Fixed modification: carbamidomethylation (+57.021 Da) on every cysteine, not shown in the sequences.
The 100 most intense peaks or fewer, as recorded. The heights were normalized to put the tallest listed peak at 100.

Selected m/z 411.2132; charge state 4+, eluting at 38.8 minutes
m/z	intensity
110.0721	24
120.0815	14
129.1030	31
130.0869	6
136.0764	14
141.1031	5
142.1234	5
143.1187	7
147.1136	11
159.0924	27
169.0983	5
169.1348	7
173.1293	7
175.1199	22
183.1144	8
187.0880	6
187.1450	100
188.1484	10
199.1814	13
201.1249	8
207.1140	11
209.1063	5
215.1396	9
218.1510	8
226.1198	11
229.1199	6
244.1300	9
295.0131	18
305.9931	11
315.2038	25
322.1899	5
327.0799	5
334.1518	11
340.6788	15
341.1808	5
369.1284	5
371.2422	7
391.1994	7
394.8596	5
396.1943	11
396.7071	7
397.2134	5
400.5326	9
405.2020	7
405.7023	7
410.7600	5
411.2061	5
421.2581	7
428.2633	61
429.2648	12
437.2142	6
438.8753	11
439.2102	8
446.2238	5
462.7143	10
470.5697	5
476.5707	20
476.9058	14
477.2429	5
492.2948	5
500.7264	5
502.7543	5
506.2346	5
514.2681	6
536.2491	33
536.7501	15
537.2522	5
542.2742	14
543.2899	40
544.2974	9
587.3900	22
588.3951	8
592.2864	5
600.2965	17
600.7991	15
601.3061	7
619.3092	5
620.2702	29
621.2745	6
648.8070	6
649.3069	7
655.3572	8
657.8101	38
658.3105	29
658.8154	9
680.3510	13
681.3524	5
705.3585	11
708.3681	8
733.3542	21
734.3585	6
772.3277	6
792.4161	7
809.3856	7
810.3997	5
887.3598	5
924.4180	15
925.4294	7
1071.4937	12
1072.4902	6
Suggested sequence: TLIDKFDEHDGPVR
Match confidence: 0.99
Could also be: -
Precursor error: +4.8 ppm
Explained intensity: 58%
Protein: Coatomer subunit alpha (COPA, P53621)
Position in protein: 42-55
Protein's organism: Homo sapiens
Stretches of unproven order: P12-V13
Peak labels: 110.0721 = H immonium | 120.0815 = F immonium | 175.1199 = y1 | 187.1450 = a2 | 188.1484 = a2 isotope | 201.1249 = internal-ID-CO | 215.1396 = b2 | 229.1199 = internal-ID | 244.1300 = internal-DK | 340.6788 = y6++ | 341.1808 = y6++ isotope | 371.2422 = y3 | 391.1994 = internal-DKF | 396.1943 = y7-H2O++ | 400.5326 = y10+++ | 405.2020 = y7++ | 405.7023 = y7++ isotope | 428.2633 = y4 | 429.2648 = y4 isotope | 438.8753 = y11+++ | 439.2102 = y11+++ isotope | 462.7143 = y8++ | 476.5707 = y12+++ | 476.9058 = y12+++ isotope | 477.2429 = y12+++ 2nd isotope | 514.2681 = y13+++ | 536.2491 = y9++ | 536.7501 = y9++ isotope | 537.2522 = y9++ 2nd isotope | 543.2899 = y5 | 544.2974 = y5 isotope | 600.2965 = y10++ | 600.7991 = y10++ isotope | 601.3061 = y10++ 2nd isotope | 648.8070 = y11-H2O++ | 649.3069 = y11-H2O++ isotope | 657.8101 = y11++ | 658.3105 = y11++ isotope | 658.8154 = y11++ 2nd isotope | 680.3510 = y6 | 681.3524 = y6 isotope | 924.4180 = y8 | 925.4294 = y8 isotope | 1071.4937 = y9 | 1072.4902 = y9 isotope

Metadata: The biological source of the sample is Homo sapiens. Fragmentation: HCD.